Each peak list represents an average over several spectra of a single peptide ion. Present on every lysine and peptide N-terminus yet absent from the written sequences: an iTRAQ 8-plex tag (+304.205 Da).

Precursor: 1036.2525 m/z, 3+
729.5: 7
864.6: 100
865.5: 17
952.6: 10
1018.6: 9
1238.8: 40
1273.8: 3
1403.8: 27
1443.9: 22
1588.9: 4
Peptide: FDAILPPGTGAIMAVGASQPSVVATK 60%; alternatively something else 40%
Fragment assignments:
864.6	b5
729.5	b12++
1588.9	b13
865.5	b5 iso1

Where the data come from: The sample derives from Arabidopsis thaliana. Fragmentation was done with CID. Low-resolution MS/MS; allow 0.5 m/z on fragment masses.